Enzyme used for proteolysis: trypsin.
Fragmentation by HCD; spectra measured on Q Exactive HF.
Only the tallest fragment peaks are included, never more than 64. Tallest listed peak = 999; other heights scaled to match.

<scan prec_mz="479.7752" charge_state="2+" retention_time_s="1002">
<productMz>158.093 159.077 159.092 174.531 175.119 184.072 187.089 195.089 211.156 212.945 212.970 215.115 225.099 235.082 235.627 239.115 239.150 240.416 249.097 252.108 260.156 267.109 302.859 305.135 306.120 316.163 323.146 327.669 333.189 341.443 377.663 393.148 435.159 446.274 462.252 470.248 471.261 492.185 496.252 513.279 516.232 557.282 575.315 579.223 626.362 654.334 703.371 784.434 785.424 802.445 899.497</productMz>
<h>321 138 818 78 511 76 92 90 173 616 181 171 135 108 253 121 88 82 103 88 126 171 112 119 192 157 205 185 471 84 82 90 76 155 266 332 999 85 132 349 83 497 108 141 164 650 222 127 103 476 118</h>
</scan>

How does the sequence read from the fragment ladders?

Converting the precursor at m/z 479.7752 (2+) to neutral mass gives 957.536 Da.

y series | from C-terminus | start H2O + H+ (19.018):
y1 175.119: +156.101 = R
y3 333.189: +158.070 = tentatively A + S, or G + T, order unknown
y4 446.274: +113.085 = L/I
y5 575.315: +129.041 = E
y6 703.371: +128.056 = Q
y7 802.445: +99.074 = V
Between the last y ion and the whole peptide (MH+): 156.10 = R

Take a proton (1.007) as the start and read the b series from the N-terminus:
b ion 513.279: +512.272 = a gap of unknown composition
b ion 626.362: +113.083 = L/I
b ion 784.434: +158.072 = tentatively A + S, or G + T, order unknown
End of the b ladder to MH+ - H2O: 156.10 = R

That gives RVQEL<gap 158.072>R; these steps do not settle the rest. Mass does not tell L from I, so L stands for either.

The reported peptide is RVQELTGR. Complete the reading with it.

158.072 = TG (calculated 158.069)
Total: 957.536 Da calculated, 957.536 Da from the precursor.

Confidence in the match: near certain
Explained peaks: 175.119 is y1 | 333.189 is y3 | 446.274 is y4 | 575.315 is y5 | 703.371 is y6 | 802.445 is y7 | 513.279 is b4 | 626.362 is b5 | 784.434 is b7 | 158.093 is y1-NH3 | 215.115 is y2-NH3 | 316.163 is y3-NH3 | 785.424 is y7-NH3 | 239.150 is b2-NH3 | 496.252 is b4-NH3 | 471.261 is parent-NH3 2+ | 159.077 is internal TG
Looks chimeric with: ANHEGSWPSHGTR [z=3] - 323.146 is b3 | 470.248 is y4 | 557.282 is y5 | 654.334 is y6